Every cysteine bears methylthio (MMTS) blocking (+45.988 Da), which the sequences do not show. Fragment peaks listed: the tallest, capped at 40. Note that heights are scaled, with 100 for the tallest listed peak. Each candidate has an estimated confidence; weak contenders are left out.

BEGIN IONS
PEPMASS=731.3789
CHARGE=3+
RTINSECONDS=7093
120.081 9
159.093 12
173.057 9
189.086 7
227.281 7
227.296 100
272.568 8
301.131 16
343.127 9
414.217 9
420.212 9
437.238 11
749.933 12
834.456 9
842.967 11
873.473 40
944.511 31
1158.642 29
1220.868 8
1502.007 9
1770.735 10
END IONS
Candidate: DGTSFWNLLTIAPIKDESGK - strong, 90%
Theoretical neutral mass: 2191.1161 Da
Explained intensity: 61%
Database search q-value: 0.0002
Stretches of unproven order: D1-G2, T3-F5, N7-L9, T10-I11, P13-D16, E17-K20
Fragment matches:
- imm. F, 120.081
- imm. W, 159.093
- b2, 173.057
- TS internal, 189.086
- WN internal, 301.131
- b4-H2O, 343.127
- WNL internal, 414.217
- y4, 420.212
- y8^2, 437.238
- y14^2, 749.933
- y15-NH3^2, 834.456
- y15^2, 842.967
- y8, 873.473
- y9, 944.511
- y11, 1158.642

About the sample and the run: The sample originates from Arabidopsis thaliana. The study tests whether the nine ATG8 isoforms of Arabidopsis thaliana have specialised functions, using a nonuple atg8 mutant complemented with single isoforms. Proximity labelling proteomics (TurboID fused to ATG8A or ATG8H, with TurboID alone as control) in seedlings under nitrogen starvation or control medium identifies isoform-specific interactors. Sample details: strain: Col-0; material: seedlings, 7-day-old; extract: streptavidin pull-down of biotinylated proteins, on-bead trypsin digest. Digestion of the proteins employed trypsin. Spectra were acquired by HCD fragmentation; the instrument was Orbitrap Exploris 480.